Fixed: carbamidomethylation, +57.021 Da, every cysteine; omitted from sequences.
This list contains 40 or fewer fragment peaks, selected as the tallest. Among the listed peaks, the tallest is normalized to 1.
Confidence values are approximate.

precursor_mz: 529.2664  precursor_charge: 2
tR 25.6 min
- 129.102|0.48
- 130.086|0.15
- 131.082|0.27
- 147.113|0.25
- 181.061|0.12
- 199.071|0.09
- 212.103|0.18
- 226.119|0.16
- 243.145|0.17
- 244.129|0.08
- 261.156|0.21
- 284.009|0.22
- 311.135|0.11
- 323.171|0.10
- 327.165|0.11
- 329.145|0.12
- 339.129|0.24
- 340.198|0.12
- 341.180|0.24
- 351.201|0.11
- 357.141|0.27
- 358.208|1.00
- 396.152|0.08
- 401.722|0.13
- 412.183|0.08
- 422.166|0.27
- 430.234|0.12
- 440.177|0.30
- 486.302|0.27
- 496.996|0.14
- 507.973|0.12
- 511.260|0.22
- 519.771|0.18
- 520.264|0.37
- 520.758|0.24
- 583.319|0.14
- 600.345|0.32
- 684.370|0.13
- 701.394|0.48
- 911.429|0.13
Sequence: [Gln->pyro-Glu]-QSGTTNKPNK (very strong, 99%)
Calculated mass: 1056.5200 Da | Precursor mass error: -1.6 ppm | Explained intensity: 76% | Protein: Filamin-A (FLNA, P21333) | Location: 1366-1375 | Residues the ladder does not order: Q1-S2
Labelled peaks: 147.113 [y1], 261.156 [y2], 358.208 [y3], 486.302 [y4], 600.345 [y5], 701.394 [y6], 351.201 [y6(2+)], 401.722 [y7(2+)], 430.234 [y8(2+)], 199.071 [b2], 357.141 [b4], 911.429 [b9], 129.102 [y1-H2O], 130.086 [y1-NH3], 243.145 [y2-H2O], 244.129 [y2-NH3], 340.198 [y3-H2O], 341.180 [y3-NH3], 583.319 [y5-NH3], 684.370 [y6-NH3], 181.061 [b2-H2O], 339.129 [b4-H2O], 440.177 [b5-H2O], 329.145 [a4], 520.264 [prec-H2O(2+)], 520.758 [prec-NH3(2+)], 212.103 [int PN]

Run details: The sample derives from Homo sapiens. Fragmentation technique: HCD.